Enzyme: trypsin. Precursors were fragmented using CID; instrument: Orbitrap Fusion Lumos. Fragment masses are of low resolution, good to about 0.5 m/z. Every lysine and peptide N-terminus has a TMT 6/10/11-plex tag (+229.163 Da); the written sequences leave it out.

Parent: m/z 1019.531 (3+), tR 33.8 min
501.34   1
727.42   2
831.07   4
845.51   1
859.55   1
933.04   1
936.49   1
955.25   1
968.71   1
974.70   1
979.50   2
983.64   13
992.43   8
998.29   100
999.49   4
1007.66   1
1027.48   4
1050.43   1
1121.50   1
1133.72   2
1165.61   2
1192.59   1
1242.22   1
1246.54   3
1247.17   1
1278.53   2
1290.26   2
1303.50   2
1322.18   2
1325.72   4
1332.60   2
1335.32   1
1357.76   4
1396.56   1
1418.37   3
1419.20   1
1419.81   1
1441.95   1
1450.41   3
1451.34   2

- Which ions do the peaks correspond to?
  y(13) 1396.56 | y(19)^2 1165.61 | y(21)^2 +PE 1278.53 | y(22)^2 +S 1322.18 | y(23)^2 +A 1357.76 | b(8) 1027.48 | b(11)^2 +YLK 831.07

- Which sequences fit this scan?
  - IASPEGQDYLKGM[Oxidation]AAAGNYAWVNR, probability 0.99

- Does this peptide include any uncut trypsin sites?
  1, C-terminal to K11.

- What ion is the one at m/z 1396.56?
  m/z 1396.56: y(13), the last 13 residues (GMAAAGNYAWVNR), charge 1+.

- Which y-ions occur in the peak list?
  y13, y19, y21, y22 and y23.